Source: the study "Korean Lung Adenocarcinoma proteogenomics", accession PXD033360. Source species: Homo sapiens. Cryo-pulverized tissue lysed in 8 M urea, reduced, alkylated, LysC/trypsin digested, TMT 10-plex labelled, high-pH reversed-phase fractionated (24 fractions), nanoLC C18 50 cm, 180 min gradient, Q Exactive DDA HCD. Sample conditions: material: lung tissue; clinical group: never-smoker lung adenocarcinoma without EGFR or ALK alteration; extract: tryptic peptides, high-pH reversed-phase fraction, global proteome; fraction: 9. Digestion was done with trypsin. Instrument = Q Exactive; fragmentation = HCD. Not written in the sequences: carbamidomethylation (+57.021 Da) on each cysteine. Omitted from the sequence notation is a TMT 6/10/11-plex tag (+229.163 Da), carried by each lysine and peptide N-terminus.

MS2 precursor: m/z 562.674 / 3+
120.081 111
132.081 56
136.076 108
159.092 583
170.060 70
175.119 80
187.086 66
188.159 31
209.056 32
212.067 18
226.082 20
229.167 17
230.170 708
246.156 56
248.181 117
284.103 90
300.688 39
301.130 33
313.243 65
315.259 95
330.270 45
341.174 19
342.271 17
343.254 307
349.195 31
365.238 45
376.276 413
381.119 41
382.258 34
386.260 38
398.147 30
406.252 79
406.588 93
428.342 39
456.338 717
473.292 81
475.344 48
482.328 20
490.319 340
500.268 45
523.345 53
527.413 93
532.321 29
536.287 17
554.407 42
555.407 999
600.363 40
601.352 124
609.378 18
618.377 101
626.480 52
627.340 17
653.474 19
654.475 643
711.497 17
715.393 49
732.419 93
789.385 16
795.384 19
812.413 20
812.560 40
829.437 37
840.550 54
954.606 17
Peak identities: 376.276 (y1); 490.319 (y2); 618.377 (y3); 732.419 (y4); 343.254 (b1); 456.338 (b2); 555.407 (b3); 654.475 (b4); 840.550 (b5); 954.606 (b6); 473.292 (y2-NH3); 600.363 (y3-H2O); 601.352 (y3-NH3); 715.393 (y4-NH3); 829.437 (y5-NH3); 315.259 (a1); 428.342 (a2); 527.413 (a3); 626.480 (a4); 812.560 (a5); 301.130 (int. WN); 159.092 (imm(W)); 230.170 (cleaved tag)
Suggested sequence: LLVVWNNQNK (99%)
PTMs: only the fixed ones
Monoisotopic mass: 1685.0030 Da
Share of listed intensity explained: 76%
Cleavages seen: 9 of 9
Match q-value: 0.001
From protein: Exostosin-2 (EXT2, Q93063)
Protein's organism: Homo sapiens
Neutral mass: 1685.000 Da